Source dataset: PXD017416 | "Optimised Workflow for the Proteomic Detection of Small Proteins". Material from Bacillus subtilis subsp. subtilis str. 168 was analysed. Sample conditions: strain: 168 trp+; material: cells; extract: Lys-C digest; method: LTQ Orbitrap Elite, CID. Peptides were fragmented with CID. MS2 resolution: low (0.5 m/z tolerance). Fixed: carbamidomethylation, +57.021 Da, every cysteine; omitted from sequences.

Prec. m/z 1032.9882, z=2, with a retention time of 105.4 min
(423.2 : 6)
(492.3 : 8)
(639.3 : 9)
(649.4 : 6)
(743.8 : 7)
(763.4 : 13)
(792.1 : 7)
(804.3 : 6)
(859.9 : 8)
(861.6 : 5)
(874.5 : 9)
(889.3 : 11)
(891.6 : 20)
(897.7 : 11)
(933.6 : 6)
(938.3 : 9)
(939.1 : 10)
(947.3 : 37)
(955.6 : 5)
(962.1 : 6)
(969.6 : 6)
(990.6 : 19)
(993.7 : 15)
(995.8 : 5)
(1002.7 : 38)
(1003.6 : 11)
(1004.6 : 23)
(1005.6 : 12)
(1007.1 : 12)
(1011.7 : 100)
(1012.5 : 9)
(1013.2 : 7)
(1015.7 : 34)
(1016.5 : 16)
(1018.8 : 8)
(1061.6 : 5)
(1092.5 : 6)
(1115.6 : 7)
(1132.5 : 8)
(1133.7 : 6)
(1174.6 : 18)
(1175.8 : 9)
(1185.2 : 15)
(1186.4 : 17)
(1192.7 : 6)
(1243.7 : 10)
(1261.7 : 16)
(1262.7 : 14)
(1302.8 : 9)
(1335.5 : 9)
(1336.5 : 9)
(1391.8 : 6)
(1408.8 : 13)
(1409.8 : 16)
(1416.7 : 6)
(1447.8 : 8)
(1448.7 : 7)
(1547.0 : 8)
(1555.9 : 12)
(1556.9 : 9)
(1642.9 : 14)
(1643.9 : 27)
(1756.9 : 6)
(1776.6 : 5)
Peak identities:
* 649.4 = y6
* 763.4 = y7 +N
* 891.6 = y8 +Q
* 1004.6 = y9 +L
* 1132.5 = y10 +Q
* 1261.7 = y11 +E
* 1408.8 = y12 +F
* 1555.9 = y13 +F
* 1642.9 = y14 +S
* 947.3 = y16(2+) +HL
* 423.2 = b3 +(+43.01)-EHL
* 933.6 = b7
* 1061.6 = b8 +Q
* 1174.6 = b9 +L
* 1302.8 = b10 +Q
* 1416.7 = b11 +N
* 874.5 = y8-17
* 1115.6 = y10-17
* 1243.7 = y11-18
* 1391.8 = y12-17
* 492.3 = b4-18
* 639.3 = b5-18
* 1005.6 = y9+i
* 1133.7 = y10+i
* 1175.8 = b9+i
* 1262.7 = y11+i
* 1556.9 = y13+i
Candidates, best first:
* (+43.01)-EHLSFFEQLQNSQSEAK, fairly confident, 85%
Formula: C89H133N25O32; Mass error: +3.4 ppm; Intensity explained: 38%; Backbone bonds with an ion: 10 of 16; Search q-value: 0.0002; Source protein: Uncharacterized protein YwpF (ywpF, P94588); Protein positions: 50-66; Species: Bacillus subtilis; Neutral mass: 2063.962 Da